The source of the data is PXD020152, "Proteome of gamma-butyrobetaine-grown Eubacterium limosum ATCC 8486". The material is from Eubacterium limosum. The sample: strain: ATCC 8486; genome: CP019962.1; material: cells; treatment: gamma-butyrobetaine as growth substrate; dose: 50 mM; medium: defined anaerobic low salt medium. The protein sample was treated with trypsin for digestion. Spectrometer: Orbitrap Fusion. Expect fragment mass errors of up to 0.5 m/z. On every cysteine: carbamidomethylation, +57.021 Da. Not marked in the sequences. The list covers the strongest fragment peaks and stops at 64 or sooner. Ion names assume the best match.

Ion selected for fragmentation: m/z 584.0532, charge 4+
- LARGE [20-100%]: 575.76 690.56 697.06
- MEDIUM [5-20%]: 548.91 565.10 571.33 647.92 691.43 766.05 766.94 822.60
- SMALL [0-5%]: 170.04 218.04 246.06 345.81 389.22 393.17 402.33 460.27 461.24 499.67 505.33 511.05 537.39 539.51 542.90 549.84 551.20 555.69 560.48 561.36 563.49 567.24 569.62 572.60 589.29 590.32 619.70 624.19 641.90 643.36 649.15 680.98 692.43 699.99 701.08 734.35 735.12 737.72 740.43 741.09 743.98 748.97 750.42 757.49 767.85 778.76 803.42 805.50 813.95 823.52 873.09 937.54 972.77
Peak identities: 460.27 -> y4; 589.29 -> y5; 402.33 -> y7^2; 697.06 -> y18^3; 246.06 -> b2; 766.05 -> b13^2; 571.33 -> y5-H2O; 218.04 -> a2; 548.91 -> y14^3 or b14^3; 822.60 -> y14^2 or b14^2; 461.24 -> y4 13C; 590.32 -> y5 13C
Proposed peptide: NMFALLHKPGYEELTEALEK
Est. probability: 99%
Mods: none; Elemental formula: C106H165N25O32S; Calculated mass: 2332.1773 Da; Error: +2.7 ppm; Bonds covered: 4 of 19; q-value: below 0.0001; Precursor neutral mass: 2332.184 Da